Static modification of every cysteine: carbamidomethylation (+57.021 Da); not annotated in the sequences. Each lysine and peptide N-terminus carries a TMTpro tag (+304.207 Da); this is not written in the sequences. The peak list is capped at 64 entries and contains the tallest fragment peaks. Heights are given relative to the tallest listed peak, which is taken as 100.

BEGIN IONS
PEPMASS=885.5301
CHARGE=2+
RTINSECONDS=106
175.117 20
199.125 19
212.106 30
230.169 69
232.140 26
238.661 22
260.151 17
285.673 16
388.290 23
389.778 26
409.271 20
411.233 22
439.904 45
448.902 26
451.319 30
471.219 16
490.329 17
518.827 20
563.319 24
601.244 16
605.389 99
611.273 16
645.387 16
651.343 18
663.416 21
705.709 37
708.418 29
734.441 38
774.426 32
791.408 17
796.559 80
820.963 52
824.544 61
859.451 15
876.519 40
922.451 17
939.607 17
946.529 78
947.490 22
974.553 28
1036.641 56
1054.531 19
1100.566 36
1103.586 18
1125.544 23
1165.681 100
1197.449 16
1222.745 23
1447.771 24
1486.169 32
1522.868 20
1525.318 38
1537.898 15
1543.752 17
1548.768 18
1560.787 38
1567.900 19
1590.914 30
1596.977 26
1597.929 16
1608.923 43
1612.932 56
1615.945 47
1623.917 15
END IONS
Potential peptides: {"SKPDEPGK": "85%"}
Formula: C60[13C]21H135N13[15N]6O23
Error: -2.7 ppm
Share of listed intensity explained: 30%
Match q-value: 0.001
Species: Homo sapiens
Neutral mass: 1769.046 Da
Residues the ladder does not order: S1-K2, P3-D4, P6-G7
Labelled peaks:
- 451.319: y1+
- 605.389: y3+
- 734.441: y4+
- 946.529: y6+
- 824.544: b2+
- 1036.641: b4+
- 518.827: b4++
- 1165.681: b5+
- 796.559: a2+
- 876.519: prec-H2O++

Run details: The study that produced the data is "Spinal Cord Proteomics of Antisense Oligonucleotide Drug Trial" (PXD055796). The sample under study is from Homo sapiens. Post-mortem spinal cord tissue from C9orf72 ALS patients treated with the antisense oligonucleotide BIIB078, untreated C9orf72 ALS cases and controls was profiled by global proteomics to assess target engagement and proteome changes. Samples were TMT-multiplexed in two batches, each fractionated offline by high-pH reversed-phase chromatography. Experimental condition: run type: fraction series; material: spinal cord tissue; extract: high-pH reversed-phase peptide fraction; fraction: 87. The proteins had been digested by trypsin. MS2 spectra: HCD, acquired on Orbitrap Astral.